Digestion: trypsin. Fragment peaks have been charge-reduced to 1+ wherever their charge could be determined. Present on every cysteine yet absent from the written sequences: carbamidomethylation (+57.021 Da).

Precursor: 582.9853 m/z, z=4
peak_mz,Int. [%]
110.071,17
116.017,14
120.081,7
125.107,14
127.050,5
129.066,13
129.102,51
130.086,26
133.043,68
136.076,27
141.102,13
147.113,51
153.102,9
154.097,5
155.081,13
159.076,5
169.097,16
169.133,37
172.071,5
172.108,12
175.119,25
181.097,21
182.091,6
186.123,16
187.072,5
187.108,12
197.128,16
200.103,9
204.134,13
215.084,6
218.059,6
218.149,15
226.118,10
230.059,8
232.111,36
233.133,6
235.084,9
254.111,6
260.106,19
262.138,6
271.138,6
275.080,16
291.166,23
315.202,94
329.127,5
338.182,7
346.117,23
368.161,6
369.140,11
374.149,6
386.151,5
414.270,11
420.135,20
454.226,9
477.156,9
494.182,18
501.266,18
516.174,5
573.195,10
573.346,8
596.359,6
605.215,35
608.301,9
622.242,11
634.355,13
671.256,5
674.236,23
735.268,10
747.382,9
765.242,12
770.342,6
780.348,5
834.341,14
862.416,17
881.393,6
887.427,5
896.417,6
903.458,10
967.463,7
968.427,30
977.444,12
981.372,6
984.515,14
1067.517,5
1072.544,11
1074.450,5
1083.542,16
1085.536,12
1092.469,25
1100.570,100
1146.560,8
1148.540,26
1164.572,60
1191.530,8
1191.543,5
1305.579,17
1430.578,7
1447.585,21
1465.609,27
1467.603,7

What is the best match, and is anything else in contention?
CVCGQCVCNVDDDRHYSGK
Probability correct: 99%

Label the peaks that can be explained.
147.113,y1
204.134,y2
291.166,y3
454.226,y4
747.382,y6
862.416,y7
977.444,y8
1092.469,y9
1191.543,y10
1305.579,y11
1465.609,y12
260.106,b2
420.135,b3
477.156,b4
605.215,b5
765.242,b6
129.102,y1-H2O
130.086,y1-NH3
186.123,y2-H2O
187.108,y2-NH3
1074.450,y9-H2O
133.043,a1
232.111,a2
346.117,internal-CGQ
374.149,internal-VCN
110.071,imm H
136.076,imm Y

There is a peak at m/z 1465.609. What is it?
That's y12 at m/z 1465.609, in other words the last 12 residues (CNVDDDRHYSGK), charge 1+.